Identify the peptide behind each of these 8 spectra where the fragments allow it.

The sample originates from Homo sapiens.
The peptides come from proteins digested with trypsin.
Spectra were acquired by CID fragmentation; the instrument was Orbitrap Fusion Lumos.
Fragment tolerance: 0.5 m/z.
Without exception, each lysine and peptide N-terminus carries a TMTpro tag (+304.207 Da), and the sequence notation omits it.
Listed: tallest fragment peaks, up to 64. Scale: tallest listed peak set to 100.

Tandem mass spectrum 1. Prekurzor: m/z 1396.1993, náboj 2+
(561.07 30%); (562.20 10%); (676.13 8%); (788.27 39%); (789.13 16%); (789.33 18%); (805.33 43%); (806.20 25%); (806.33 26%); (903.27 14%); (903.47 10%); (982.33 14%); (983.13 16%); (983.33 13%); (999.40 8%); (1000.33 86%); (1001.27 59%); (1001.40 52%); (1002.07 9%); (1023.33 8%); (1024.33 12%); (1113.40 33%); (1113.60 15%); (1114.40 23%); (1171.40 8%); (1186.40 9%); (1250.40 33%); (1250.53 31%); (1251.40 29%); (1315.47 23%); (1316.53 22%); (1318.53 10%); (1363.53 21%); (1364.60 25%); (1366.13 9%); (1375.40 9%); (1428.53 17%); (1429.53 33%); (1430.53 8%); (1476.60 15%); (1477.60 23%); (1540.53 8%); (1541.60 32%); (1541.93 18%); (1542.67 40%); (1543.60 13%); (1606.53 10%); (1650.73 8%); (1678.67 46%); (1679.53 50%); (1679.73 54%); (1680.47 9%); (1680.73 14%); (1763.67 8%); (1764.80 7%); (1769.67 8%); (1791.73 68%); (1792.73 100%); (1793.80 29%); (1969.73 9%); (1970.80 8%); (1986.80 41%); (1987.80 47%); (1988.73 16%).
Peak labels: 561.07 y4, 676.13 y5 +N[Deamidated], 903.27 y7 +NL, 1000.33 y8 +P, 1113.40 y9 +L, 1250.40 y10 +H, 1363.53 y11 +L, 1476.60 y12 +I, 1986.80 y16, 562.20 b2 +EQ, 805.33 b4 +QN[Deamidated], 1023.33 b6 +AF, 1186.40 b7 +Y, 1315.47 b8 +E, 1428.53 b9 +I, 1541.60 b10 +L, 1678.67 b11 +H, 1791.73 b12 +L, 982.33 y8-18, 1969.73 y16-17, 788.27 b4-17, 1650.73 a11, 1763.67 a12, 806.20 b4 iso1, 1001.27 y8 iso1, 1316.53 b8 iso1, 1679.53 b11 iso1, 1970.80 y16-17 iso1, 1987.80 y16 iso1
Possible peptides:
#1 EQQN[Deamidated]AFYEILHLPNLN[Deamidated]EEQR 0.70
#2 EQQN[Deamidated]AFYEILHLPN[Deamidated]LNEEQR 0.15
#3 EQQN[Deamidated]AFYEILHLPNLNEEQ[Deamidated]R 0.10
Same sequence; the site is what is uncertain.

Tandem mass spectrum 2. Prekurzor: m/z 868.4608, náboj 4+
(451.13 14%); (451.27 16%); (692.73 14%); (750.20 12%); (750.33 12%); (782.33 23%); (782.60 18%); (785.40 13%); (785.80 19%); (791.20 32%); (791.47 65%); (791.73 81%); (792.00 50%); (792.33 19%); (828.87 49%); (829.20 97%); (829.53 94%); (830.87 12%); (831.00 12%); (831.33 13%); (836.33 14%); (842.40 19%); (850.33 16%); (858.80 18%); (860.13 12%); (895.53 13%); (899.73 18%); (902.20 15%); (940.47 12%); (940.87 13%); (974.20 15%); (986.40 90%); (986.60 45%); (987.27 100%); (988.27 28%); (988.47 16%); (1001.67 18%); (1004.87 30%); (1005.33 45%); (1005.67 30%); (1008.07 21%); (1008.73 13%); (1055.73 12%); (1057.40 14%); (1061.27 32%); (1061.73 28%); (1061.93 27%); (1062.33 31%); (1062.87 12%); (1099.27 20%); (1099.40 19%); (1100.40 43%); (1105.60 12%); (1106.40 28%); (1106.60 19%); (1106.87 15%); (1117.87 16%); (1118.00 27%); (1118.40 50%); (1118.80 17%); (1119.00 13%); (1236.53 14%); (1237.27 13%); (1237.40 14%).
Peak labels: 986.40 y8, 1099.40 y9 +L, 987.27 y16^2+, 940.47 b10^2+, 1005.33 b11^2+ +E, 1061.27 b12^2+ +I, 1118.40 b13^2+ +L, 791.73 b14^3+ +H, 829.20 b15^3+ +L, 1236.53 y10 or y20^2+
Possible peptides:
#1 FN[Deamidated]KEQQNAFYEILHLPNLTEEQR 0.35
#2 FNKEQQN[Deamidated]AFYEILHLPNLTEEQR 0.25
#3 FNKEQQ[Deamidated]NAFYEILHLPNLTEEQR 0.20
#4 FNKEQ[Deamidated]QNAFYEILHLPNLTEEQR 0.20
Same sequence; the site is what is uncertain.

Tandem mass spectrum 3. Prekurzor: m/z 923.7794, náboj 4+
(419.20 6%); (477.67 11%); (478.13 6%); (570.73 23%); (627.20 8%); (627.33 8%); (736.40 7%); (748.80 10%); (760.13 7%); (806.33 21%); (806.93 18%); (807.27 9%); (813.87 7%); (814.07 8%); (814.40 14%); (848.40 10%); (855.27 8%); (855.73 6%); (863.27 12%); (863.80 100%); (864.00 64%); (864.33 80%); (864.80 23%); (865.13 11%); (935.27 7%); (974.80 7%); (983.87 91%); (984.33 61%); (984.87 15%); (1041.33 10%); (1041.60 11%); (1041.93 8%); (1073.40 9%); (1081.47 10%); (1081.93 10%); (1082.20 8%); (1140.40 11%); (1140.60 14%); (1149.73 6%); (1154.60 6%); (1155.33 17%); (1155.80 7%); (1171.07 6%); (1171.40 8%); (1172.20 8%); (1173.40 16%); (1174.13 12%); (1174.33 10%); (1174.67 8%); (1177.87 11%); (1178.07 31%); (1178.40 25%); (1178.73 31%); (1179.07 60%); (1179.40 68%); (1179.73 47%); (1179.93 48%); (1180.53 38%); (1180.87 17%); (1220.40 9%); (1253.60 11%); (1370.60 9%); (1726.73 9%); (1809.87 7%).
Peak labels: 477.67 y3^2+ +AKK, 1154.60 y5 +AE, 935.27 y12^2+, 983.87 y13^2+ +P, 1041.33 y14^2+ +D, 419.20 b1 +N, 736.40 b4 +GFI, 864.33 b5 +Q, 806.33 b9^2+, 1726.73 b10 +D, 863.80 b10^2+, 1081.47 b22^3+, 748.80 b8^2+ or y8^2+
Possible peptides:
#1 NGFIQSLKDDPSQSAN[Deamidated]LLAEAKK 0.45
#2 NGFIQSLKDDPSQ[Deamidated]SANLLAEAKK 0.40
#3 none of these 0.15
Same sequence; the site is what is uncertain.

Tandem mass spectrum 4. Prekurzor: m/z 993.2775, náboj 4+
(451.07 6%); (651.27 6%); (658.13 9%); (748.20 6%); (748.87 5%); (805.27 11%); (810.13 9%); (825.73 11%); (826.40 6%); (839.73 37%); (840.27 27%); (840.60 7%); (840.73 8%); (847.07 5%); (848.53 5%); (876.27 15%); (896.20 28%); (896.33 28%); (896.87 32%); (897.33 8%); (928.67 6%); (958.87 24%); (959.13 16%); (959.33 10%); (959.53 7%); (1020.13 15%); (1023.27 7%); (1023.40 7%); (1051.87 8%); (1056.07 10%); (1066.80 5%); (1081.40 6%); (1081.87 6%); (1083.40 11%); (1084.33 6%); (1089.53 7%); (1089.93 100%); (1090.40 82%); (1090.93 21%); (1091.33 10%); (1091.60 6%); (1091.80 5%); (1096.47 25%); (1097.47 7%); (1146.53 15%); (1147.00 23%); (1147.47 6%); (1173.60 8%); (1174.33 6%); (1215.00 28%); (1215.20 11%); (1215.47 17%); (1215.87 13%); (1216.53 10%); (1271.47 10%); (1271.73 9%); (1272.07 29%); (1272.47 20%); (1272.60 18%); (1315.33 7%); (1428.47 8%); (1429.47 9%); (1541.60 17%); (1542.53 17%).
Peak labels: 451.07 y1 +K, 651.27 y3 +SL, 1096.47 y7, 748.20 y10^2+ +QRN[Deamidated], 1089.93 y16^2+, 1147.00 y17^2+ +L, 1215.00 y18^2+ +H, 1272.07 y19^2+ +L, 1056.07 y24^3+, 805.27 b4, 876.27 b5 +A, 1023.40 b6 +F, 1315.33 b8 +YE, 1428.47 b9 +I, 1541.60 b10 +L, 839.73 b11^2+ +H, 896.87 b12^2+ +L, 1173.60 b17^2+, 958.87 b21^3+, 1097.47 y7 iso1, 1542.53 b10 iso1
Possible peptides:
#1 EQQN[Deamidated]AFYEILHLPNLTEEQRN[Deamidated]GFIQSLK 0.40
#2 EQQ[Deamidated]NAFYEILHLPNLTEEQRN[Deamidated]GFIQSLK 0.20
#3 EQ[Deamidated]QNAFYEILHLPNLTEEQRN[Deamidated]GFIQSLK 0.15
#4 none of these 0.25
Same sequence; the site is what is uncertain.

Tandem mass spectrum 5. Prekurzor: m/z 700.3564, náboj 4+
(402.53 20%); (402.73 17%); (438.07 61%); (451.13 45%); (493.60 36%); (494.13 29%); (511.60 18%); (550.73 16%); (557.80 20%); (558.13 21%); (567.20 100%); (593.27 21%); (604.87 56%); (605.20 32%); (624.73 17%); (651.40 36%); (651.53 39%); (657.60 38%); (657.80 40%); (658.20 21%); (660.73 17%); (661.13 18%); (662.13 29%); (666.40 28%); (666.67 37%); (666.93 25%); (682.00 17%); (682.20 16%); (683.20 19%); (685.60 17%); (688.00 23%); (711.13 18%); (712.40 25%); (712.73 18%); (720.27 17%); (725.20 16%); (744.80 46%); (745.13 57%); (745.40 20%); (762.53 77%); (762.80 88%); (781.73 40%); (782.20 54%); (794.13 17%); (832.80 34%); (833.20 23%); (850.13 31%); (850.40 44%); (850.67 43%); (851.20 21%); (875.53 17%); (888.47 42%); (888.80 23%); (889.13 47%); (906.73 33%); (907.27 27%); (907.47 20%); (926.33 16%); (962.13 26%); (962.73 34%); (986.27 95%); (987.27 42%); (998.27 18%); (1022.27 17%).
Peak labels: 662.13 y5, 986.27 y8 +PNL, 889.13 y14^2+, 962.73 y15^2+ +F, 998.27 y16^2+ +A, 875.53 b5, 782.20 b10^2+, 850.40 b11^2+ +H, 907.27 b12^2+ +L, 593.27 y14^3+ or b7^2+, 987.27 y8 iso1
Possible peptides:
#1 EQQNAFYEILHLPNLTEEQR, carrying a sodium ion in place of a proton (+21.982 Da) at an undetermined site 0.40
#2 none of these 0.60

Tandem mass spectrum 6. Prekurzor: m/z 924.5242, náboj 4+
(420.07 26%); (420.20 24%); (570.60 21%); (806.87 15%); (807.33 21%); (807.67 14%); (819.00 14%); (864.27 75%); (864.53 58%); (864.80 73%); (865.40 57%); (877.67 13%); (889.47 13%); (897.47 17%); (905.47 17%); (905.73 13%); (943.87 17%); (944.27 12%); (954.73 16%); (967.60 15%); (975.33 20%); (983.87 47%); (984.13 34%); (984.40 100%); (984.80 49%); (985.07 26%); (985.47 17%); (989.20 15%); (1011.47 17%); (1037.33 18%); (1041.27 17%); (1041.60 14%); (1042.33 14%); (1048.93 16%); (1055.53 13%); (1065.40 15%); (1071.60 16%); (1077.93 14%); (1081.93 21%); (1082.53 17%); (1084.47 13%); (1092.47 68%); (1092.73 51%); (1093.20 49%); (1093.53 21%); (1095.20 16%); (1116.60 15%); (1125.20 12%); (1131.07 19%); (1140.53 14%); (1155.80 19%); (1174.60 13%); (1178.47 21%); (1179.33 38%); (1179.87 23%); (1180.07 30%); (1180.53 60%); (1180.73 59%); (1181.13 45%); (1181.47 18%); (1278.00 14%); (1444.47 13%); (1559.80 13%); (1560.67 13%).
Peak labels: 954.73 y3 +AKK, 1140.53 y5 +GE, 984.40 y13^2+, 1041.60 y14^2+ +D, 1092.47 y22^3+, 420.07 b1 +N[Deamidated], 1065.40 b7, 806.87 b9^2+ +KD, 864.27 b10^2+ +D, 1278.00 b18^2+, 1011.47 b13-18^2+
Possible peptides:
#1 N[Deamidated]GFIQSLKDDPSQSTNVLGEAKK via the M+1 peak 0.25
#2 none of these 0.75

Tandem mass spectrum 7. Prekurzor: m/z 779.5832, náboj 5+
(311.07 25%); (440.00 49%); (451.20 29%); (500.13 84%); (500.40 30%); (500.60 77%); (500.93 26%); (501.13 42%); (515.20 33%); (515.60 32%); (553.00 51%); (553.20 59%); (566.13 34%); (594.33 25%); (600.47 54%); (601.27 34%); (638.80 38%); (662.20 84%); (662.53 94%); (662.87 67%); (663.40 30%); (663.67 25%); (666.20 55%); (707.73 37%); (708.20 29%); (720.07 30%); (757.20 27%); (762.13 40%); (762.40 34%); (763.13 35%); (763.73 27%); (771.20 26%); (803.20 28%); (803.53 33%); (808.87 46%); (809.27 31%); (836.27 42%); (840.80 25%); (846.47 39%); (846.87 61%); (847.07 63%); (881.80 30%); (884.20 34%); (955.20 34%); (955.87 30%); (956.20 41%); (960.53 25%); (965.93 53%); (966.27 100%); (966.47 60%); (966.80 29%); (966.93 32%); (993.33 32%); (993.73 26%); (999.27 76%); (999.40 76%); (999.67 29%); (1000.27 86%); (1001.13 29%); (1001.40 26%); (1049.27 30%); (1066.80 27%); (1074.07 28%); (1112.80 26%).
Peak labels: -
Possible peptides: unknown

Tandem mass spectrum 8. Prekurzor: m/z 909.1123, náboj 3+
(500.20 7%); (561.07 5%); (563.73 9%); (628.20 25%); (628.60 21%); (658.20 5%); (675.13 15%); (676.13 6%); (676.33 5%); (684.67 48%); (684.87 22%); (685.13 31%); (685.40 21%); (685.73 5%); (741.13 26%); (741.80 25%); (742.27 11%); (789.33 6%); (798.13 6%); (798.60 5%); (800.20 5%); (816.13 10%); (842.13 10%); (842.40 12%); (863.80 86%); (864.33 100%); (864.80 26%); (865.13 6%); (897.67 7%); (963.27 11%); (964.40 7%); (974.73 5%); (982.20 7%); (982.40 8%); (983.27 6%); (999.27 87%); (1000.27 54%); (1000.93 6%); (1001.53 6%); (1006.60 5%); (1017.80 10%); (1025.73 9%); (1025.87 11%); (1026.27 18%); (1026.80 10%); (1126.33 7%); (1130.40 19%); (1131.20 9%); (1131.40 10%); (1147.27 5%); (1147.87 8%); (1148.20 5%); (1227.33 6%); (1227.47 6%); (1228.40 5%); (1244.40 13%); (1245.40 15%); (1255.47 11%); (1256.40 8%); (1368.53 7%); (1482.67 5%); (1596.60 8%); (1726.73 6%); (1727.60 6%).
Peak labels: 561.07 y4, 675.13 y5 +N, 999.27 y8 +PNL, 500.20 y8^2+, 1130.40 y9 +M, 1244.40 y10 +N, 800.20 y13^2+ +EIL, 816.13 b5, 963.27 b6 +F, 1126.33 b7 +Y, 563.73 b7^2+, 1255.47 b8 +E, 628.20 b8^2+, 1368.53 b9 +I, 684.67 b9^2+, 741.13 b10^2+ +L, 1726.73 b12 +NM, 864.33 b12^2+, 1026.27 b15^2+ +PNL, 789.33 b11-18^2+, 964.40 b6 iso1, 1000.27 y8 iso1, 1131.20 y9 iso1, 1256.40 b8 iso1, 1727.60 b12 iso1
Possible peptides:
#1 DQQS[Dehydrated]AFYEILNMPNLNEEQR 0.65
#2 D[Dehydrated]QQSAFYEILNMPNLNEEQR 0.15
#3 none of these 0.20
Same sequence; the site is what is uncertain.